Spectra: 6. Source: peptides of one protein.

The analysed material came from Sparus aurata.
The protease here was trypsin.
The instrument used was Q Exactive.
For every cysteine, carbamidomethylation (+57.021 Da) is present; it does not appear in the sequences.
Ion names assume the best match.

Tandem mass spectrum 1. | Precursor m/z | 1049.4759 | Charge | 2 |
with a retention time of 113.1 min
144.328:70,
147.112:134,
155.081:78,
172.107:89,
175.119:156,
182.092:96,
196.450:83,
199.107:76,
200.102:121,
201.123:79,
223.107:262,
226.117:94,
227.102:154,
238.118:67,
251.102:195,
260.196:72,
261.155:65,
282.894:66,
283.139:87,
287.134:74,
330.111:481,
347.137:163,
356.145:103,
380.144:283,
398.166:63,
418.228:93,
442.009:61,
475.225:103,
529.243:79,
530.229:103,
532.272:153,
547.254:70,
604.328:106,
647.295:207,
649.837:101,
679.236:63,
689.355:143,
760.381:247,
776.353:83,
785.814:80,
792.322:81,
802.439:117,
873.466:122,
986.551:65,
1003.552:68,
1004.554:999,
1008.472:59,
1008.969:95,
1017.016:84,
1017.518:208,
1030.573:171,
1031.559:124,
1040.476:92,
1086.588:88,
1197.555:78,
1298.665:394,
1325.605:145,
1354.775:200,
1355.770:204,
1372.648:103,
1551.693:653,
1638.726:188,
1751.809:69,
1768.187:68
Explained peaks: y1 at 147.112 | a2 at 172.107 | b2-18 at 182.092 | b2 at 200.102 | b3-64 at 283.139 | b3-17 at 330.111 | b3 at 347.137 | PEE internal at 356.145 | y4 at 418.228 | b5-18 at 529.243 | b5-17 at 530.229 | y5 at 532.272 | b5 at 547.254 | y6 at 647.295 | PEECY internal at 679.236 | y7 at 760.381 | y13(2+) at 776.353 | PEECYI internal at 792.322 | y8 at 873.466 | prec-18(2+) at 1040.476 | y11 at 1325.605 | y13 at 1551.693 | y14 at 1638.726 | y15 at 1751.809
Possible sequences:
- QAM(ox)LSPEECYILDNGVDK - 99%

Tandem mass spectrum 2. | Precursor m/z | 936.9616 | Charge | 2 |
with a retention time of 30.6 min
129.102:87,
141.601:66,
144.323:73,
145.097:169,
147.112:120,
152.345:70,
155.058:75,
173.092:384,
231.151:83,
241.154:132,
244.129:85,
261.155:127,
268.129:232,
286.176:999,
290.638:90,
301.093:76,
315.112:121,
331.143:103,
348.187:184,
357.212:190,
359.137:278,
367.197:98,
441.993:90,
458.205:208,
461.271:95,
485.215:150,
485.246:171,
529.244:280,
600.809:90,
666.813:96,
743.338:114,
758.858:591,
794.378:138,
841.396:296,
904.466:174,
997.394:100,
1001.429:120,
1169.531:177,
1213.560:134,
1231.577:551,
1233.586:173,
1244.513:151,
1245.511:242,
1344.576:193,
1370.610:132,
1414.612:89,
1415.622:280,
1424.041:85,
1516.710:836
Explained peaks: y1-18 at 129.102 | a2 at 145.097 | y1 at 147.112 | b2 at 173.092 | y2-17 at 244.129 | y2 at 261.155 | b3 at 286.176 | y3 at 348.187 | b4 at 357.212 | y4 at 461.271 | y12(2+) at 666.813 | y14(2+) at 758.858 | y15(2+) at 794.378 | y8 at 904.466 | y11-18 at 1213.560 | y11 at 1231.577 | y14 at 1516.710
Possible sequences:
- TAIAPSTPDDEKADISNK - 99%

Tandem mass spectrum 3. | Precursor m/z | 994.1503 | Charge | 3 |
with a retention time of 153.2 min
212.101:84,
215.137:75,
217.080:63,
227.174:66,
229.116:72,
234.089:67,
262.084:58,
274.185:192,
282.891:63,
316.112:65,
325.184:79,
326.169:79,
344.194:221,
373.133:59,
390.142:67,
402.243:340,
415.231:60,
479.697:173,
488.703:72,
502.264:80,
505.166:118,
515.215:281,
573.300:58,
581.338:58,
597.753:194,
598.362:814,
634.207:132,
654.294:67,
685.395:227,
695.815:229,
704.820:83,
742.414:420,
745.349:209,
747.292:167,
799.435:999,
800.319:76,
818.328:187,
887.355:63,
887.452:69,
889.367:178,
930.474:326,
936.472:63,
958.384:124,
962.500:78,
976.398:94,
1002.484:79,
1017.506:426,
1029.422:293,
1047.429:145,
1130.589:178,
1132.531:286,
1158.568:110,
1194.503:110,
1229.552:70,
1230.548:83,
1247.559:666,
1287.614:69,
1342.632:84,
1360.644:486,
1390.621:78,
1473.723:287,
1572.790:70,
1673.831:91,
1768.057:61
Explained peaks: LT internal at 215.137 | LL internal at 227.174 | LD internal at 229.116 | a2 at 234.089 | b2 at 262.084 | y2 at 274.185 | PVQ internal at 325.184 | QDE internal at 373.133 | b3 at 390.142 | y3 at 402.243 | b4 at 505.166 | y5-17 at 581.338 | y5 at 598.362 | b5 at 634.207 | y6 at 685.395 | y7 at 742.414 | b6 at 747.292 | y8 at 799.435 | b7-18 at 800.319 | b7 at 818.328 | b8 at 889.367 | y9 at 930.474 | b9-18 at 958.384 | b9 at 976.398 | y10 at 1017.506 | b10-18 at 1029.422 | b10 at 1047.429 | y11 at 1132.531 | b11 at 1194.503 | y12-18 at 1229.552 | y12-18 iso1 at 1230.548 | y12 at 1247.559 | y13-18 at 1342.632 | y13 at 1360.644 | b13-18 at 1390.621 | y14 at 1473.723 | y15 at 1572.790 | y16 at 1673.831
Possible sequences:
- CTQDELAASAFLTVLLDDSMGGSPVQVR - 99%

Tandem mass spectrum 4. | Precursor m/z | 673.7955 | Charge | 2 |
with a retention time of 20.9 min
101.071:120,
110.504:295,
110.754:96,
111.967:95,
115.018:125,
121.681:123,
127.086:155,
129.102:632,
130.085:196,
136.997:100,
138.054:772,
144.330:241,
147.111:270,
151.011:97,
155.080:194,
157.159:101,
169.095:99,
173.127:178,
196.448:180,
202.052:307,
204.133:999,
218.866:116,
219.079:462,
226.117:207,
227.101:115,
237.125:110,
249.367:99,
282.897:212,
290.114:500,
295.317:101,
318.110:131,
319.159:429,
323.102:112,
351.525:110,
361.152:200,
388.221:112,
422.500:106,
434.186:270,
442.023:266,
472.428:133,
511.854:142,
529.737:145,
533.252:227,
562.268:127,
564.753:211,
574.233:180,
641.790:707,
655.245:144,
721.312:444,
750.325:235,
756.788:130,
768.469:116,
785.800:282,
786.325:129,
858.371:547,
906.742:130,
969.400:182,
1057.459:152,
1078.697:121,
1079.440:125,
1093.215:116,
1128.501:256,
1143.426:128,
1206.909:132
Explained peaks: imm Q at 101.071 | y1-18 at 129.102 | y1-17 at 130.085 | y1 at 147.111 | b2-64 at 155.080 | y2 at 204.133 | b2 at 219.079 | b3-64 at 226.117 | b3 at 290.114 | y3 at 319.159 | b4 at 361.152 | y4 at 434.186 | y5 at 533.252 | b6-64 at 562.268 | y11(2+) at 564.753 | prec-64(2+) at 641.790 | y7 at 721.312 | b8-64 at 750.325 | y8 at 858.371 | y9-17 at 969.400 | y10 at 1057.459 | y11 at 1128.501
Possible sequences:
- AM(ox)AAQHGMVDDGK - 99%

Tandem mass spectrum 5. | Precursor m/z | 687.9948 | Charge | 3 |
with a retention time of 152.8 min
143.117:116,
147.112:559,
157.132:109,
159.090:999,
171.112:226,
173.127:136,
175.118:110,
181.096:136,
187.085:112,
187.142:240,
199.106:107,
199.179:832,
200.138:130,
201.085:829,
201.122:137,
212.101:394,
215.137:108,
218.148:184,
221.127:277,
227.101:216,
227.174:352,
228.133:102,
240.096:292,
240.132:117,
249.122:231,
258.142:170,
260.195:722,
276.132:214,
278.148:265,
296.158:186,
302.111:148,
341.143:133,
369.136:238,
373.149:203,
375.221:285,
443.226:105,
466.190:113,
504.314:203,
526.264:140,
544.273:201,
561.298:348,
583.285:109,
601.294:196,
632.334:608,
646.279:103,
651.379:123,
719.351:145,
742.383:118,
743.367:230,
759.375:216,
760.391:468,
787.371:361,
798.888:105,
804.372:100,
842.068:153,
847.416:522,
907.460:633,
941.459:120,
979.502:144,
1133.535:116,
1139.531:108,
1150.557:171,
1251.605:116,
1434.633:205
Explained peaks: y1 at 147.112 | imm W at 159.090 | PT-28 internal at 171.112 | PT-18 internal at 181.096 | PT internal at 199.106 | AE internal at 201.085 | a3 at 212.101 | TF-28 internal at 221.127 | EP internal at 227.101 | b3 at 240.096 | TF internal at 249.122 | y2 at 260.195 | FQ internal at 276.132 | PPT-18 internal at 278.148 | PPT internal at 296.158 | WD internal at 302.111 | a4 at 341.143 | b4 at 369.136 | AWD internal at 373.149 | y3 at 375.221 | PPTF internal at 443.226 | b5 at 466.190 | y4-17 at 544.273 | y4 at 561.298 | PPTFTG internal at 601.294 | y5 at 632.334 | b7-18 at 646.279 | y6-18 at 742.383 | y6-17 at 743.367 | y6 at 760.391 | y13(2+) at 798.888 | y14(2+) at 847.416 | y7 at 907.460 | y9-17 at 1133.535 | y9 at 1150.557 | y10 at 1251.605
Possible sequences:
- (pyro)-QGAEPPTFTGWFQAWDLK - 99%

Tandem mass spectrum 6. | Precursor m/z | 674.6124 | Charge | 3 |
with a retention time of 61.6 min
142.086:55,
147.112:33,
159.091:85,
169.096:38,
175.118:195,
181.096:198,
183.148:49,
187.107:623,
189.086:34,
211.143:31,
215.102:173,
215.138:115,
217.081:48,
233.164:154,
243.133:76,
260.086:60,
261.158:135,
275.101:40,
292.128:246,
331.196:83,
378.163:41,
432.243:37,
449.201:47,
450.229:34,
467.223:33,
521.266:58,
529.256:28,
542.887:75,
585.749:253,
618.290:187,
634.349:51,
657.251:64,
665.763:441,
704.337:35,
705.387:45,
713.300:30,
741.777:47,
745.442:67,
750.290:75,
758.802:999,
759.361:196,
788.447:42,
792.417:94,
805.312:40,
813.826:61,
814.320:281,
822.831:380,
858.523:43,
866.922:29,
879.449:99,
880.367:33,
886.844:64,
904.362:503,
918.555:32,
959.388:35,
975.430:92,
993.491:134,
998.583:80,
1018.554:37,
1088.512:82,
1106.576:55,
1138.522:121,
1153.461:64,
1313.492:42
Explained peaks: imm W at 159.091 | y1 at 175.118 | a2 at 187.107 | SE-28 internal at 189.086 | b2 at 215.102 | SE internal at 217.081 | YQ internal at 292.128 | b3 at 378.163 | y6(2+) at 449.201 | y3 at 467.223 | y9(2+) at 585.749 | y10-17(2+) at 657.251 | y10(2+) at 665.763 | y11-17(2+) at 750.290 | y11(2+) at 758.802 | y12-18(2+) at 813.826 | y12-17(2+) at 814.320 | y12(2+) at 822.831 | y6-17 at 880.367 | y13(2+) at 904.362 | y9-17 at 1153.461 | y10-17 at 1313.492
Possible sequences:
- DVYQWCGSECNRYER - 99%

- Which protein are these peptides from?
  Scinderin like b (scinlb, A0A671XT38).

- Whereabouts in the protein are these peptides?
  DVYQWCGSECNRYER (220-234), TAIAPSTPDDEKADISNK (275-292), QAMLSPEECYILDNGVDK (320-337), AMAAQHGMVDDGK (429-441), CTQDELAASAFLTVLLDDSMGGSPVQVR (495-522), QGAEPPTFTGWFQAWDLK (745-762).

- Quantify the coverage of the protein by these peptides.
  covered=110; length=784 residues; coverage=14%